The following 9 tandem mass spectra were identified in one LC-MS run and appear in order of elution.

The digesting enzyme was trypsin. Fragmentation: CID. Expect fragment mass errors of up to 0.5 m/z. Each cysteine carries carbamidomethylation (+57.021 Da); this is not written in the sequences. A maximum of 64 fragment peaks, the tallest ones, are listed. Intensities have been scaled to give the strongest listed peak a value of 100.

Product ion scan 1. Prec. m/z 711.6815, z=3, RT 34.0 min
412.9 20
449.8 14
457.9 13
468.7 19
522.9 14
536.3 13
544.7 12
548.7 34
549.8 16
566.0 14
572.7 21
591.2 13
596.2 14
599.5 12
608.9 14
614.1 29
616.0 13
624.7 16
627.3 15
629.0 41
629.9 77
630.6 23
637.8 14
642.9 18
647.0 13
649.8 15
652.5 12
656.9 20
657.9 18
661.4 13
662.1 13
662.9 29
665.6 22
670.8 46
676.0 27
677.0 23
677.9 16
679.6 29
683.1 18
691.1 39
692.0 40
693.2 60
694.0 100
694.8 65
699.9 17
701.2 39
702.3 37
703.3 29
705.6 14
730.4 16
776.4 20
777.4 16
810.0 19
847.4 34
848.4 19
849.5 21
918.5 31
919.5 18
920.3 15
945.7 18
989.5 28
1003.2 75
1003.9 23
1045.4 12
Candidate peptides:
1) KDAAEGQESEVAAAATEEAKK [99%]
Marked peaks:
1003.2,y20++
847.4,y8
918.5,y9
679.6,b14++
989.5,y10
572.7,b11++
776.4,y7
848.4,y8 iso1
810.0,y16++
919.5,y9 iso1
945.7,y19++
544.7,y11++
1045.4,b10

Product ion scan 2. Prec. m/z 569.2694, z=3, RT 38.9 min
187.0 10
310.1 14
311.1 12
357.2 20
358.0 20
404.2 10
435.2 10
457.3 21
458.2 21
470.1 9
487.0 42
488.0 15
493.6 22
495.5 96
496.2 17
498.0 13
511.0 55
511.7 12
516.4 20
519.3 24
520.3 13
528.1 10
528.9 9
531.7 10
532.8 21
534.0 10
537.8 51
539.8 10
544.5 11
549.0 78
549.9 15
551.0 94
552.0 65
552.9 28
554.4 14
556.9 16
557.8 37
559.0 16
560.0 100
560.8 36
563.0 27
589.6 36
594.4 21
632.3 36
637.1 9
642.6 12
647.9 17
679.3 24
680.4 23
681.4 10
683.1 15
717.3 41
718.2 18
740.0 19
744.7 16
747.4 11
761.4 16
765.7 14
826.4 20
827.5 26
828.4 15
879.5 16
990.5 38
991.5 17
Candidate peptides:
1) KSDAEDAPMEIDVSAK [90%]
Marked peaks:
495.5,y9++
537.8,b10++
717.3,b7
632.3,y6
519.3,y5
594.4,b11++
718.2,b7 iso1
761.4,y7
404.2,y4

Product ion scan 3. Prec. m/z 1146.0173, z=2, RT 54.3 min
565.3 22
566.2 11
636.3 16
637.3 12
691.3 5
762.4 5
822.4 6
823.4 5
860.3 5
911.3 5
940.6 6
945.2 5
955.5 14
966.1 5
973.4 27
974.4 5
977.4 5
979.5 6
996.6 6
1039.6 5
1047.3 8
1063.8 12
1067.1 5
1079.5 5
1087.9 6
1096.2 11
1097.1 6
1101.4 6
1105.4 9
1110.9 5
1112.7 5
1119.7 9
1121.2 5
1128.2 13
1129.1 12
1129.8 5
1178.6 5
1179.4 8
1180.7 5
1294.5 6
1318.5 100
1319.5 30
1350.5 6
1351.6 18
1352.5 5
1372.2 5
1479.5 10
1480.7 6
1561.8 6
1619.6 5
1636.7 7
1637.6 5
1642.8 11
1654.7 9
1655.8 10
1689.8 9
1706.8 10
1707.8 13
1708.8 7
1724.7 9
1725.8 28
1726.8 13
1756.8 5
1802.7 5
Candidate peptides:
1) TCVQIEEIPEDNTAGCDAIR [90%]
Marked peaks:
1318.5,y12
1319.5,y12 iso1
973.4,b8
955.5,b8-H2O
1689.8,y15
966.1,y17++
860.3,b7
977.4,y9
691.3,y6
1802.7,y16
974.4,b8 iso1
762.4,y7

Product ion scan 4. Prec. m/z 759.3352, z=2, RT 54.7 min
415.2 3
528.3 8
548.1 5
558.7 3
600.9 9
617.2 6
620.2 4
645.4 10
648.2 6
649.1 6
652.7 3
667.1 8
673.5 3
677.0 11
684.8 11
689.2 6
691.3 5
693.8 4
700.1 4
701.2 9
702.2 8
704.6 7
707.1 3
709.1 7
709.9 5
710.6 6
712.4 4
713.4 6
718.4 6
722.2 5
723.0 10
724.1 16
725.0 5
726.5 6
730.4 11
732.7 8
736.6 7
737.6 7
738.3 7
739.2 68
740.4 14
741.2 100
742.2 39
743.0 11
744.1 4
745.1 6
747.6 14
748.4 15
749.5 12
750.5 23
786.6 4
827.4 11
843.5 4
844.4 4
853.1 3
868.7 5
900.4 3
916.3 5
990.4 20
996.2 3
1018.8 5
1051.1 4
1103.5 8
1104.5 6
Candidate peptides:
1) VDEALYDDFESSK [90%]
Marked peaks:
750.5,p-H2O++
990.4,y8
827.4,y7
1103.5,y9
528.3,b5
1104.5,y9 iso1
691.3,b6
712.4,y6
415.2,b4

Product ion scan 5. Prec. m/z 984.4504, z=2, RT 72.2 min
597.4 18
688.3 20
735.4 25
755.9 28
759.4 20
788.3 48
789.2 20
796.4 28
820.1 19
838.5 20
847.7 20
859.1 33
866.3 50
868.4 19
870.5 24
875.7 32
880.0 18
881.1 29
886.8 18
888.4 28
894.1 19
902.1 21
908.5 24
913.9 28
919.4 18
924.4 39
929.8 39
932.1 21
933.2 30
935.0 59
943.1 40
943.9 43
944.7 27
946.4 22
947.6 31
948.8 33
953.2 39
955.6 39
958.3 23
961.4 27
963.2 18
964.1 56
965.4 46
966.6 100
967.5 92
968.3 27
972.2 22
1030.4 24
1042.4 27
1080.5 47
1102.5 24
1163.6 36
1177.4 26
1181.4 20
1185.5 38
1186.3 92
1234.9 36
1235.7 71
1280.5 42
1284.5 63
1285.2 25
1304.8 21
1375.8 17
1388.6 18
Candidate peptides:
1) ALVDSAMAEVDMAEDATTK [90%]
Marked peaks:
866.3,y8
1080.5,y10
1280.5,y12
888.4,b9
735.4,y7
1102.5,b11
870.5,b9-H2O
759.4,b8
688.3,b7

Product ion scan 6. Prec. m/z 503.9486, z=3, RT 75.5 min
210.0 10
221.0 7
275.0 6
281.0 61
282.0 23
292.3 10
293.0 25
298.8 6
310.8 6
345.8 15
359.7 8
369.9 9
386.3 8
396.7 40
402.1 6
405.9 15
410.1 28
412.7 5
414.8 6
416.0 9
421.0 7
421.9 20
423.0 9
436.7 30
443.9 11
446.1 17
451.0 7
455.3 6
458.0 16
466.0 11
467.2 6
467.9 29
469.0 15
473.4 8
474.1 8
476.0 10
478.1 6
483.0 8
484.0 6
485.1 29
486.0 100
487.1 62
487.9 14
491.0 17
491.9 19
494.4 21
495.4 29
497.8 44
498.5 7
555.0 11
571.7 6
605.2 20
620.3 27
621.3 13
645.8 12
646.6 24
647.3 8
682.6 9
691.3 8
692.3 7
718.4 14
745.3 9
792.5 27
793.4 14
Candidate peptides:
1) IAEQYITAFAALAK [90%]
Marked peaks:
497.8,p-H2O+++
396.7,y8++
410.1,b7++
792.5,y8
620.3,y6
605.2,b5
793.4,y8 iso1
718.4,b6
621.3,y6 iso1
555.0,b10++
682.6,b13++
691.3,y7
473.4,y5
402.1,y4
310.8,y6++
455.3,y5-H2O

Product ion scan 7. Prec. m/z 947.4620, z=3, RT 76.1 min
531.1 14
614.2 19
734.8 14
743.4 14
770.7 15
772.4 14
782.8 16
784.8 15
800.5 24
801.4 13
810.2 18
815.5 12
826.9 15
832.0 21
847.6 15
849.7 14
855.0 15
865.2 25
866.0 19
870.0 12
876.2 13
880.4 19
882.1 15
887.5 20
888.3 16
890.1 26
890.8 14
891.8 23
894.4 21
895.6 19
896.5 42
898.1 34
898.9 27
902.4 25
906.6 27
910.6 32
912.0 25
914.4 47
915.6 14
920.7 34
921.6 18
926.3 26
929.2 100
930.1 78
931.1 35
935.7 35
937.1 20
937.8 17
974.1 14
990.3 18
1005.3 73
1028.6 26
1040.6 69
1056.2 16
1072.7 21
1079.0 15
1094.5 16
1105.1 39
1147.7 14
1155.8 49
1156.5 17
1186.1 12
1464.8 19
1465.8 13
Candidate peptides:
1) [Acetyl]-MEEVTEAVNNLTIGEGAAATAGAEGHKK [90%]
Marked peaks:
1005.3,y21++
1040.6,y22++
1155.8,y24++
1105.1,y23++
898.1,y9 or y19++
865.2,b16++
891.8,b17-H2O++
832.0,b7
770.7,y24+++
784.8,y17++
772.4,b14++
531.1,b4

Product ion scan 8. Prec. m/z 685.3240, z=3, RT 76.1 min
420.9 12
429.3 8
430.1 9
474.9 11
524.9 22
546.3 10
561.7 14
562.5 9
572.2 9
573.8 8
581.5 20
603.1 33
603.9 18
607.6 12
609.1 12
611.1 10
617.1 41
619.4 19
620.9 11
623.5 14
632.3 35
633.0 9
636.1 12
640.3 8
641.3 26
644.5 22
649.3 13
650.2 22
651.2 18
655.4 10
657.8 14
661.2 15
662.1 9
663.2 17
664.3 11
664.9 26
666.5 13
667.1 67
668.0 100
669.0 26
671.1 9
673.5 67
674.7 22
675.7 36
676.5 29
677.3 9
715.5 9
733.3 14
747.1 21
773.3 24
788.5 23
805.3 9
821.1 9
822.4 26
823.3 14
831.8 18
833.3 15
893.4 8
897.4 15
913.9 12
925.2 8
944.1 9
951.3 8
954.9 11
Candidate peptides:
1) TTYCYDFPLAFETAVQK [90%]
Marked peaks:
617.1,b10++
675.7,y6
822.4,y7
524.9,b8++
581.5,b9++
823.3,y7 iso1
546.3,y5
951.3,b7
893.4,y8

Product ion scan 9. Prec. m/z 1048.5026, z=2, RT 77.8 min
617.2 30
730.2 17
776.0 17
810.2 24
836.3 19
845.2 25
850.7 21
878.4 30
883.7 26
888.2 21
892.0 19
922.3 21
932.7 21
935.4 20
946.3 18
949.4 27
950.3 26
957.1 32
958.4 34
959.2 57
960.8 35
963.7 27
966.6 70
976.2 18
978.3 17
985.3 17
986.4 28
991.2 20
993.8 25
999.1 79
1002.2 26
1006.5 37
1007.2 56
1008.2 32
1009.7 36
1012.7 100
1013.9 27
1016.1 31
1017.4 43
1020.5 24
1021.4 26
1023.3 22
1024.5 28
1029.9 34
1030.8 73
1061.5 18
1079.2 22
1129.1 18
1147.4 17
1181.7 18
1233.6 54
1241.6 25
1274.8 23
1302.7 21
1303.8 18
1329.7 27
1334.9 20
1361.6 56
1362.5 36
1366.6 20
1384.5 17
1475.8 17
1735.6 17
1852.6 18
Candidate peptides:
1) MFVDELGASESSLLNCVPK [90%]
Marked peaks:
1361.6,y13
1233.6,y11
1017.4,y9
1362.5,y13 iso1
617.2,y5
845.2,b8-H2O
1079.2,b10
1366.6,b13
1852.6,b17
730.2,y6
1735.6,b16-H2O